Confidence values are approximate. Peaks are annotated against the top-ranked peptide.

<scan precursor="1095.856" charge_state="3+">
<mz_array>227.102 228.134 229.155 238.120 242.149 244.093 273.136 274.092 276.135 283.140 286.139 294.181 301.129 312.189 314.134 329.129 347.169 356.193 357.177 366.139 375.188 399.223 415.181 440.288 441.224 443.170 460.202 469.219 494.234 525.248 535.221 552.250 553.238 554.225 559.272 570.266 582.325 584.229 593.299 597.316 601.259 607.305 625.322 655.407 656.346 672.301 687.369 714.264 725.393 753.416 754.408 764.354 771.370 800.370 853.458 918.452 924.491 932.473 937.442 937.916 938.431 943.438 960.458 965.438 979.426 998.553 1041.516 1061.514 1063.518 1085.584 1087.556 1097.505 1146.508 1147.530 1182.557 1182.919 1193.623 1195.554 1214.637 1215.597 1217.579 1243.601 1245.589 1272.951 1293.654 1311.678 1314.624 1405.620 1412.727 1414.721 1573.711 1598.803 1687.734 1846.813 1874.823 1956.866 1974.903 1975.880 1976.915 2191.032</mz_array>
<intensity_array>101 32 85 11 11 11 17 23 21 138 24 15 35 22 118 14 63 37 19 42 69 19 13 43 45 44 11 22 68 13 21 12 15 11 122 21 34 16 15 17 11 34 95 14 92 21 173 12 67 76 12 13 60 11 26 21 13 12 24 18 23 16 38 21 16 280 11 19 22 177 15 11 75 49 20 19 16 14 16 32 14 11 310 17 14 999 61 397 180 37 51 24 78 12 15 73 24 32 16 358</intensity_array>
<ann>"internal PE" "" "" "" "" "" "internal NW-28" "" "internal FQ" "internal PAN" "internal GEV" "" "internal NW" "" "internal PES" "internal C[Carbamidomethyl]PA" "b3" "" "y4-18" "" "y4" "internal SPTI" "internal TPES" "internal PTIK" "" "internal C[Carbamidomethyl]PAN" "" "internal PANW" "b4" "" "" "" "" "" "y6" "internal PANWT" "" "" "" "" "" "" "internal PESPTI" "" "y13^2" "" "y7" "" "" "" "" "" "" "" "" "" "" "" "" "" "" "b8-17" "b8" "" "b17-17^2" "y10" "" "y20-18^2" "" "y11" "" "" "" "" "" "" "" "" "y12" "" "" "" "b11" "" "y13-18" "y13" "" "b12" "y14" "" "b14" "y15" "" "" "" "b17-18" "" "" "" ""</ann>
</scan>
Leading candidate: AFQFVETHGEVC[Carbamidomethyl]PANWTPESPTIKPSPTAS (99%)
Modifications: carbamidomethylation on C12 | Calculated monoisotopic mass: 3284.5448 Da | Bond coverage: 15 of 29 | Observed mass: 3284.546 Da

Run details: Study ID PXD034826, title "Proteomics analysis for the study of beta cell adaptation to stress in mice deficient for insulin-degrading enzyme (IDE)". Biological source: Mus musculus. Conditions of this sample: strain: NOD; material: pancreatic islets. The protease here was trypsin. The mass spectrometer was timsTOF. Fragment m/z values are singly charged equivalents where a charge could be assigned, and as recorded otherwise.